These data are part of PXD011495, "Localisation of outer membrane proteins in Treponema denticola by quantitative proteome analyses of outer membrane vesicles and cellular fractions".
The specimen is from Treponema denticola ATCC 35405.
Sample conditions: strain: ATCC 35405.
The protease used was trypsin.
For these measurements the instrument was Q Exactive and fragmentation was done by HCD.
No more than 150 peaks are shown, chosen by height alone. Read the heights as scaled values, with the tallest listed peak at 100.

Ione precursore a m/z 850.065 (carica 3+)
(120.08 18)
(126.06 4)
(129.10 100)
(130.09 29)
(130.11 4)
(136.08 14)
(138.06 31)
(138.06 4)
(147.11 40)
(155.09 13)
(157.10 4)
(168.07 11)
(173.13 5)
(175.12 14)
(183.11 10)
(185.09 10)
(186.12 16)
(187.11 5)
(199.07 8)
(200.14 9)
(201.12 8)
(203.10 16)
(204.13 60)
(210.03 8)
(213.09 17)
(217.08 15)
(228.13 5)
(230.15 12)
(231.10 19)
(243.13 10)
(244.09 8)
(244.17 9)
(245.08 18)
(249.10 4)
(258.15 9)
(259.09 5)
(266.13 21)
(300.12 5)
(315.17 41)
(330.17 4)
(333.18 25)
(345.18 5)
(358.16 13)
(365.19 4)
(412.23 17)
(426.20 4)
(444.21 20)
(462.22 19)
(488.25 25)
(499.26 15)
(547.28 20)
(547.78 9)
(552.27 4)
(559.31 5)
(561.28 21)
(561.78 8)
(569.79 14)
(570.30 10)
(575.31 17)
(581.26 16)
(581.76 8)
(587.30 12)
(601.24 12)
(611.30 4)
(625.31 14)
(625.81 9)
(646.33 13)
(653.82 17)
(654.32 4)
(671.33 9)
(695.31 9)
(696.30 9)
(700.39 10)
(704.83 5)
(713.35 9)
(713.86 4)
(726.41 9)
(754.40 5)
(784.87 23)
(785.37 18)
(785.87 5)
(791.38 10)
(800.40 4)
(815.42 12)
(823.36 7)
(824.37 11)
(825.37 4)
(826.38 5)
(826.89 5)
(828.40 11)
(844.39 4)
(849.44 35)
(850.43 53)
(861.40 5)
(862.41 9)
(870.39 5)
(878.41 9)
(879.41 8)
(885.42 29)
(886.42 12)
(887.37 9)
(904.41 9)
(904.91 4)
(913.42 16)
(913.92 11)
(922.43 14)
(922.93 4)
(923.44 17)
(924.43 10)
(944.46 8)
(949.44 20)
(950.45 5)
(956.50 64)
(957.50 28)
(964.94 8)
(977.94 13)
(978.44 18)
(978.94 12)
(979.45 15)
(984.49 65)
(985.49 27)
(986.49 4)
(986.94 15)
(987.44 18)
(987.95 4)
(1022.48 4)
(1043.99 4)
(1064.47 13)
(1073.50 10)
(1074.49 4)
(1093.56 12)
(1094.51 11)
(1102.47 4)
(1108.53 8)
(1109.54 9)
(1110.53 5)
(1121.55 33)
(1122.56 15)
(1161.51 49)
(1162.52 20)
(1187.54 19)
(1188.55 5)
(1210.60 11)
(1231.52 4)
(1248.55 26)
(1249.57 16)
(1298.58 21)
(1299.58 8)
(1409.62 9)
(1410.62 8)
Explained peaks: 147.11 y1 +K, 412.23 y3 +HQ, 499.26 y4 +S, 646.33 y5 +F, 862.41 y7 +SE, 949.44 y8 +S, 1064.47 y9 +D, 1161.51 y10 +P, 581.26 y10++, 1248.55 y11 +S, 230.15 b2 +TK, 345.18 b3 +D, 587.30 b5 +EI, 700.39 b6 +I, 815.42 b7 +D, 944.46 b8 +E, 1073.50 b9 +E, 1187.54 b10 +N, 129.10 y1-H2O, 130.09 y1-NH3, 258.15 y2-NH3, 1231.52 y11-NH3, 791.38 b14-H2O++, 878.41 b16-H2O++, 844.39 precursor-NH3+++, 300.12 internal SPD, 315.17 internal NIS, 358.16 internal DEI, 444.21 internal ENIS, 120.08 imm F, 130.11 y1-H2O M+1, 581.76 y10++ M+1, 950.45 y8 M+1, 1162.52 y10 M+1, 1188.55 b10 M+1
Peptide call: TKDEIIDEENISPDSSEFSHQK
Probability: 99%
Close rivals: none found
Elemental formula: C107H166N28O44
Monoisotopic mass: 2547.1613 Da
Source protein: GTPase Der (engA, Q73RK5)
Protein's organism: Treponema denticola
Neutral mass: 2547.173 Da
Residues whose order the peaks leave open: T1-K2, E4-I5, S16-E17, H20-Q21
Probable co-eluting peptide: TETRPGWGVHQGFDTSSELEEGK/3 at m/z 849.73, with 204.13 y2, 231.10 b2, 333.18 y3, 462.22 y4, 488.25 b4, 575.31 y5, 828.40 b7, 885.42 b8, 979.45 y9, 984.49 b9, 1121.55 b10, 1298.58 y12